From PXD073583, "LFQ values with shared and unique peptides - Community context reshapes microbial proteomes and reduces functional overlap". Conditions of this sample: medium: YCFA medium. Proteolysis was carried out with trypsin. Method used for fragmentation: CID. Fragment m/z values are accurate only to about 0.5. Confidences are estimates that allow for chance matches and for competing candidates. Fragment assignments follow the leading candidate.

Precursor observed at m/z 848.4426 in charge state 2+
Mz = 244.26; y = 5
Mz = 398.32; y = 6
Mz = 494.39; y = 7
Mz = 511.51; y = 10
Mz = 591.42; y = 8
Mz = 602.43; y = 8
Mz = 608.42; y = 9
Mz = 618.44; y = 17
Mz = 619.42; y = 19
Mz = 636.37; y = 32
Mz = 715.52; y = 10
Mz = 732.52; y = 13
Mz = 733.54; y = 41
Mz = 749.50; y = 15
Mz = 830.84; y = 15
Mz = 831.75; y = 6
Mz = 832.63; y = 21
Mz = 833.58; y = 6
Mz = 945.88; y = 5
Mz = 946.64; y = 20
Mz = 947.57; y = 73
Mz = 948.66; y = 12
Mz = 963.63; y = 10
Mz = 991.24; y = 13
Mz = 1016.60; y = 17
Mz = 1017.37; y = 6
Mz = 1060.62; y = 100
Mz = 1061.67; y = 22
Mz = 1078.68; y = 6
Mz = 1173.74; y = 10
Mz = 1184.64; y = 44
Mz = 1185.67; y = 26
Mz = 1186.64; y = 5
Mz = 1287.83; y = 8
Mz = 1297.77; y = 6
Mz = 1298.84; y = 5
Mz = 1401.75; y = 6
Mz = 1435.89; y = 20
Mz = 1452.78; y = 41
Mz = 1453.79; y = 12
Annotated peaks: {"y2 +PK": 244.26, "y5 +FNI": 618.44, "y6 +D": 733.54, "y7 +V": 832.63, "y8 +D": 947.57, "y9 +L": 1060.62, "y10 +L": 1173.74, "y11 +N": 1287.83, "y12 +N": 1401.75, "b5": 636.37, "b6 +L": 749.50, "b8 +DV": 963.63, "b9 +D": 1078.68, "b12 +FNI": 1452.78, "y6-18": 715.52, "b5-17": 619.42, "b6-17": 732.52, "b8-17": 946.64, "b12-17": 1435.89, "a5": 608.42, "y7 iso1": 833.58, "y8 iso1": 948.66, "y9 iso1": 1061.67, "b12 iso1": 1453.79}
Rank 1: FFNNLLDVDFNIPK (secure, 99%)
Modifications: none
Formula: C81H118N18O22
Calculated mass: 1694.8668 Da
Mass error: +2.3 ppm
Bond coverage: 9 of 13
From protein: Endoglucanase (SAMN02745229_00776, A0A1M5UXA3)
Position in protein: 169-182
Organism: Butyrivibrio fibrisolvens
Residues whose order the peaks leave open: F10-I12, P13-K14